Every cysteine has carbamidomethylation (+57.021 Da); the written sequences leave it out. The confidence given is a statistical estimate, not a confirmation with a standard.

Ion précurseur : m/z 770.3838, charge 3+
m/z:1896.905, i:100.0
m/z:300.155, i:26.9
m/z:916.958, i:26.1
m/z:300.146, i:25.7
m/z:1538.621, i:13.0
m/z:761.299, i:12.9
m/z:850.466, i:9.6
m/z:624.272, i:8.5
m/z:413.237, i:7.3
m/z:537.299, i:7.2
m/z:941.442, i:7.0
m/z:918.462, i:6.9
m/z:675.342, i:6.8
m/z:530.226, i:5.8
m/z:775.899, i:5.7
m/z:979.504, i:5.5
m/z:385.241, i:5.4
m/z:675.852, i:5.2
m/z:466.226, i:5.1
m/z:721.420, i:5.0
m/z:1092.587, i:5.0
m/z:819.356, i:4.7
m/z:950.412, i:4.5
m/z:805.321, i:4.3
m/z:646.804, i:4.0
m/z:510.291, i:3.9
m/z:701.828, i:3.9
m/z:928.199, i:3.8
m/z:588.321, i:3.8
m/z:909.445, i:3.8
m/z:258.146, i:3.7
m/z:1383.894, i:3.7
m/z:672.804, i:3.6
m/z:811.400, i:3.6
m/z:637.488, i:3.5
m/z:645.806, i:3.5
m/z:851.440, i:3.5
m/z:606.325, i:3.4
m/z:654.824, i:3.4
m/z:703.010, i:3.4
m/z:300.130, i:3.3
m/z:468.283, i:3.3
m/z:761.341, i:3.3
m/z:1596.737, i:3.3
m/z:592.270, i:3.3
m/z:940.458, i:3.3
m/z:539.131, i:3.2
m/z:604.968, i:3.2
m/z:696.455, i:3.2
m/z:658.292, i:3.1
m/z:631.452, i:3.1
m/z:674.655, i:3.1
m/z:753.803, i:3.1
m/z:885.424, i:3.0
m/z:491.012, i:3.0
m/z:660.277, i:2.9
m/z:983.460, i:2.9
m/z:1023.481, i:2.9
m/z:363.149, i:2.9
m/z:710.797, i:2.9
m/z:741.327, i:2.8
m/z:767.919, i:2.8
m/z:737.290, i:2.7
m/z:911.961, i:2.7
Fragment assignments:
ion	m/z
b(3)	300.155
a(4)	385.241
b(4)	413.237
b(5)	510.291
internal PGEVM(ox)	530.226
y(4)	537.299
y(11)-H2O(2+)	675.342
y(6)	721.420
y(7)	850.466
y(8)	979.504
y(9)	1092.587
y(16)	1896.905
Suggested sequence: AIDIPGEVM(ox)QM(ox)LEEAINYLK
Confidence: 90%
Molecular formula: C101H165N23O34S2
Calculated monoisotopic mass: 2308.1331 Da
Precursor error: -1.5 ppm
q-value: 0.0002
Precursor neutral mass: 2308.130 Da
Residues whose order the peaks leave open: A1-D3, G6-M11, A15-I16, N17-K20

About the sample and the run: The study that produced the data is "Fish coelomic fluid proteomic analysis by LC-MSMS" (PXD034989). Peptides were generated by digestion with trypsin. The instrument was timsTOF Pro.